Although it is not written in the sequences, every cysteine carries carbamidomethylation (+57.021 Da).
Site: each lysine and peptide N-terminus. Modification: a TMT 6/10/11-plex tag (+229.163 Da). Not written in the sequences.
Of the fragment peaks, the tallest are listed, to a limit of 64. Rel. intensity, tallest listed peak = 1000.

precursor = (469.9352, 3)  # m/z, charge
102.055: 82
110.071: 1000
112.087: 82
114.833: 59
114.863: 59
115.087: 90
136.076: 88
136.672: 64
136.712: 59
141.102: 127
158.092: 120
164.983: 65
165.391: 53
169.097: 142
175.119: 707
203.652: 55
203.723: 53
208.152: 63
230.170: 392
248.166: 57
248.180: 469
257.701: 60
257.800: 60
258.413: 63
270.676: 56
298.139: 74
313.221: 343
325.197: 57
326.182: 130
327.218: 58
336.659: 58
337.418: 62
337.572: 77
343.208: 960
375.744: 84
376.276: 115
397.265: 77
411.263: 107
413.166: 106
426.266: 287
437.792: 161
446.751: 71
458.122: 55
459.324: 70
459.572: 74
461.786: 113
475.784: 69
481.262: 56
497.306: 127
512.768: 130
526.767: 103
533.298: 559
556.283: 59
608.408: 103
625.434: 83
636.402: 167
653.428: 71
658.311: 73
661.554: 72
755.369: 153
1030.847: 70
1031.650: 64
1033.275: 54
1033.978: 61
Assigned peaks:
- y3, 343.208
- y1, 175.119
- b8++, 533.298
- cleaved tag, 230.170
- b2-NH3, 426.266
- b4-NH3, 636.402
- y7, 755.369
- y3-NH3, 326.182
- y1-NH3, 158.092
- b6++, 411.263
- int PAED, 413.166
- b5++, 375.744
- a4, 625.434
- E immonium, 102.055
- R-NH3 immonium, 112.087
- int PAE, 298.139
- y6, 658.311
- b4, 653.428
- b7++, 475.784
- b4++, 327.218
- y3-H2O, 325.197
- b3++, 270.676
Likeliest peptide: RGPLPAEDPAR
Confidence in the match: secure, 99%
Modifications: only the fixed ones | Elemental formula: C58[13C]4H103N18[15N]O18 | Monoisotopic mass: 1406.7833 Da | Precursor mass error: +0.3 ppm | Explained intensity: 48% | Bond coverage: 7 of 10 | Species: Mus musculus | Measured neutral mass: 1406.784 Da | Order not fixed by the main ion series: R1-P3, P9-A10

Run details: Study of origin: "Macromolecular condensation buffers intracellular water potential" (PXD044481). This one is from Mus musculus. Lysis in urea, Lys-C/trypsin digestion, TMT10plex labelling, pooled, basic pH reverse-phase fractionation into 18 fractions, nanoLC-MS/MS on Q Exactive Plus, data-dependent acquisition. Conditions of this sample: material: primary lung fibroblasts; tmt channels: control, hypoosmotic, hyperosmotic, low temperature, high temperature (duplicates) mixed in one run. Enzyme used for proteolysis: trypsin. Fragmentation method: HCD.